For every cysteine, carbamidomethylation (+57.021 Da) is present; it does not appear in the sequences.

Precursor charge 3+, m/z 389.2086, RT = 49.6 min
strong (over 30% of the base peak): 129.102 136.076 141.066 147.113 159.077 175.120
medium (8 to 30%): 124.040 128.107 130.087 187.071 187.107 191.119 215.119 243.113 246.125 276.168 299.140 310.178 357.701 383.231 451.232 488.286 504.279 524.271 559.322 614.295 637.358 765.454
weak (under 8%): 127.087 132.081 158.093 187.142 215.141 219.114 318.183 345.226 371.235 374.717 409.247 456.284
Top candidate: GEDVKLDVYK
P(correct): 99%
Mods: none; Formula: C52H84N12O18; Theoretical neutral mass: 1164.6027 Da; Precursor error: +1.1 ppm; Explained intensity: 48%; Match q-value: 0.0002; Order not fixed by the main ion series: G1-E2, D3-V4
Peak assignments: y1-H2O at 129.102, y1-NH3 at 130.087, imm(Y) at 136.076, y1 at 147.113, a2 at 159.077, b2 at 187.071, y2 at 310.178, y6-NH3^2 at 374.717, y6^2 at 383.231, y3 at 409.247, DVKL internal at 456.284, y4 at 524.271, y5 at 637.358, y6 at 765.454

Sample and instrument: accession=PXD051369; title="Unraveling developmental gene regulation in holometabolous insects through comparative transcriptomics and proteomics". The specimen is from Bombyx mori. Peptides were generated by digestion with trypsin. MS instrument: Orbitrap Exploris 480 | fragmentation: HCD.